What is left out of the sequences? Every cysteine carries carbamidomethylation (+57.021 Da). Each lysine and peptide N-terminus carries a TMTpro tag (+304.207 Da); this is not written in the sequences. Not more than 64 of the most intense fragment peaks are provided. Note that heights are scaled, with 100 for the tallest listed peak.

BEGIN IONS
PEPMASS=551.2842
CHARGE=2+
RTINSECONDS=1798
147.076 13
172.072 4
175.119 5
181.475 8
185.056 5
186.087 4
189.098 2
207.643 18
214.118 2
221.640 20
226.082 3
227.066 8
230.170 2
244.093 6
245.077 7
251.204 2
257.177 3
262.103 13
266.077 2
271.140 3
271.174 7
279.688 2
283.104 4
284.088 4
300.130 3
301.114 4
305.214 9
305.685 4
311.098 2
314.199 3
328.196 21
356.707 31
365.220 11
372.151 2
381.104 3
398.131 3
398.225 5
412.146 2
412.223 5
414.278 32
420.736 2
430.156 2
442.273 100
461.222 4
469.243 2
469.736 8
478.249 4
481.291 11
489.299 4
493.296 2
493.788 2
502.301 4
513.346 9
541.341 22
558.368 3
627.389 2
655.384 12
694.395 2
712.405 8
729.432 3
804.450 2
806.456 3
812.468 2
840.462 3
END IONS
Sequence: HVNGQDQ, secure, 98%
Formula: C39[13C]7H73N13[15N]2O16; Precursor neutral mass: 1100.554 Da; Termini: one end was not made by the enzyme; Residues whose order the peaks leave open: none
Peak annotations:
  147.076 y1
  172.072 NG internal
  186.087 GQ internal
  214.118 VN internal
  244.093 y2-18
  245.077 y2-17
  262.103 y2
  271.140 VNG internal
  300.130 NGQ internal
  301.114 GQD internal
  305.214 cleaved tag
  356.707 b4(2+)
  372.151 y3-18
  412.223 b5-17(2+)
  414.278 a1
  420.736 b5(2+)
  430.156 y4-17
  442.273 b1
  469.243 b6-18(2+)
  469.736 b6-17(2+)
  478.249 b6(2+)
  513.346 a2
  541.341 b2
  627.389 a3
  655.384 b3
  694.395 b4-18
  712.405 b4
  812.468 a5
  840.462 b5

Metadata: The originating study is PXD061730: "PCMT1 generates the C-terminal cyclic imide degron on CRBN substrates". The study covers Homo sapiens and Mus musculus. Conditions of this sample: run type: fraction series; material: hippocampus; tmt channels: wild type and Crbn knockout mice (4 each); fraction: 4. For digestion, trypsin was used. Mass spectrometer: Orbitrap Eclipse. Fragmentation method: HCD.